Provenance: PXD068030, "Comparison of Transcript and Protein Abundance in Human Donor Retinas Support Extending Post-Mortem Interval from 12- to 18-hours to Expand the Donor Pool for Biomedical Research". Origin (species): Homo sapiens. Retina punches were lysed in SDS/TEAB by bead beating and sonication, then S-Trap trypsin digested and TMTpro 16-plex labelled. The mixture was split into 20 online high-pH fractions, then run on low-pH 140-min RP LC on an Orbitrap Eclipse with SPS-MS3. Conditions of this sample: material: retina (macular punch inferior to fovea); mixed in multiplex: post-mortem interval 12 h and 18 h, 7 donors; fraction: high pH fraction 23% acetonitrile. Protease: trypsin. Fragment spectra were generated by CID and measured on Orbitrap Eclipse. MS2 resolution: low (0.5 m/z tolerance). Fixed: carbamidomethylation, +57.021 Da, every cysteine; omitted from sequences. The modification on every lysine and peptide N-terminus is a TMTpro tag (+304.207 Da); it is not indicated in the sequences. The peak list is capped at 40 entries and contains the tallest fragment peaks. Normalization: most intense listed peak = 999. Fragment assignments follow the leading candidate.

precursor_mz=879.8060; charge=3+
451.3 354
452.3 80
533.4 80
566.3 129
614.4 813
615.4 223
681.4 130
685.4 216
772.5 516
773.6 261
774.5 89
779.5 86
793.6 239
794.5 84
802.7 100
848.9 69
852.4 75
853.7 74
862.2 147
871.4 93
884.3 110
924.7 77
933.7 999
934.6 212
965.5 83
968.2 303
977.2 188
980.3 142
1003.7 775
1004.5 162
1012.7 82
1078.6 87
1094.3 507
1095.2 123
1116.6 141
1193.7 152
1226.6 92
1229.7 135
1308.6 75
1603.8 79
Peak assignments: 451.3 [y_1], 614.4 [y_2], 685.4 [y_3], 772.5 [y_4], 871.4 [y_5], 1116.6 [b_8], 1229.7 [b_9], 1603.8 [b_13], 802.7 [b_13++], 884.3 [b_14++], 933.7 [b_15++], 977.2 [b_16++], 1012.7 [b_17++], 1094.3 [b_18++], 793.6 [b_13-H2O++], 924.7 [b_15-H2O++], 968.2 [b_16-H2O++], 1003.7 [b_7 or b_17-H2O++], 452.3 [y_1 iso1], 773.6 [y_4 iso1]
Potential peptides:
1. GIAGR(+0.98)QDILDDSGYVSAYK - probable, 90%
Formula: C104[13C]14H187N25[15N]4O38; Calculated mass: 2636.3943 Da; Mass error: +0.7 ppm; Explained intensity: 72%; Bonds covered: 8 of 18; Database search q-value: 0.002; From protein: Tubulin polymerization-promoting protein family member 3 (TPPP3, Q9BW30); Location: 147-165